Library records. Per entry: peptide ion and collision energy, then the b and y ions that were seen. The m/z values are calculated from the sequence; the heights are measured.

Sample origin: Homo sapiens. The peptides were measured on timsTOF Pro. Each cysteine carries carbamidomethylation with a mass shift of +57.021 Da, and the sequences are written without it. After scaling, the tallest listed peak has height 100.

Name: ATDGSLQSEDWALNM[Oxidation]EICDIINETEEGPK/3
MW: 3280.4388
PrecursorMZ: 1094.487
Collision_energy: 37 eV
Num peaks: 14
301.187 100 y3
559.272 39 y5
660.320 36 y6
673.315 68 b7
760.347 51 b8
823.883 28 y14^2
889.390 45 b9
897.400 85 y15^2
903.405 7 y8
954.422 32 y16^2
1016.490 28 y9
1046.482 50 y18^2
1244.600 36 y11
1261.533 40 b12

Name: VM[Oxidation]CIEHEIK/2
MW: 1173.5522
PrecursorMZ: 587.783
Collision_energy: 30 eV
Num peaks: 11
260.197 64 y2
389.239 100 y3
407.142 55 b3
526.298 73 y4
655.341 43 y5
768.425 46 y6
786.327 59 b6
915.370 64 b7
928.456 48 y7
1028.454 59 b8
1075.491 38 y8

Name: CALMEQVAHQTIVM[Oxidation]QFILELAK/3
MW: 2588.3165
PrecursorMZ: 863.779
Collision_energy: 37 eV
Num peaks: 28
232.075 90 b2
331.234 55 y3
345.159 79 b3
460.277 51 y4
476.200 48 b4
481.289 100 y8^2
573.361 22 y5
604.341 87 y10^2
605.242 35 b5
635.289 54 b11^2
686.445 59 y6
691.831 77 b12^2
733.301 84 b6
741.366 62 b13^2
814.883 92 b14^2
832.369 44 b7
833.513 52 y7
878.913 56 b15^2
929.019 76 y16^2
952.447 51 b16^2
961.572 35 y8
993.048 61 y17^2
1057.569 56 y18^2
1108.607 87 y9
1123.090 33 y19^2
1179.632 77 y20^2
1207.676 43 y10
1320.760 35 y11

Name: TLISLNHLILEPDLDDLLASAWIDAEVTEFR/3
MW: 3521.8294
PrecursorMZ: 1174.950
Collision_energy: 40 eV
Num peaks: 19
322.187 85 y2
451.230 46 y3
552.278 58 y4
651.346 57 y5
668.830 71 y11^2
780.389 55 y6
851.426 44 y7
918.462 74 y16^2
958.522 55 b17^2
966.453 31 y8
1005.609 18 b9
1015.064 93 b18^2
1032.518 39 y18^2
1050.583 90 b19^2
1094.099 100 b20^2
1138.558 60 y20^2
1222.657 25 b22^2
1265.616 13 y10
1423.685 14 y12

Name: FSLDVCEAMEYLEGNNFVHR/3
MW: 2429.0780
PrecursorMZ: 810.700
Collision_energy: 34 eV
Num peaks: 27
312.178 41 y2
348.192 37 b3
411.246 39 y3
422.215 38 y7^2
463.219 100 b4
543.278 20 y9^2
558.315 28 y4
562.287 42 b5
624.810 58 y10^2
672.358 53 y5
786.401 46 y6
790.370 30 y13^2
843.422 24 y7
851.360 28 b7
854.891 60 y14^2
922.398 22 b8
934.906 59 y15^2
972.465 55 y8
984.441 36 y16^2
1041.954 45 y17^2
1053.438 28 b9
1085.549 36 y9
1098.496 18 y18^2
1142.012 18 y19^2
1182.481 27 b10
1248.612 36 y10
1377.655 19 y11

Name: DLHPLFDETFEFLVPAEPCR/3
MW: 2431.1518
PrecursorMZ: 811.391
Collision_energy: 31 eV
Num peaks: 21
365.171 36 y6^2
366.177 46 b3
414.705 28 y7^2
432.202 45 y3
561.245 40 y4
576.314 27 b5
632.282 10 y5
672.809 36 b11^2
729.335 73 y6
746.343 100 b12^2
802.885 57 b13^2
828.403 34 y7
838.409 39 b7
852.419 44 b14^2
900.946 9 b15^2
941.487 11 y8
967.452 11 b8
1068.500 11 b9
1215.568 10 b10
1217.598 25 y10
1344.611 16 b11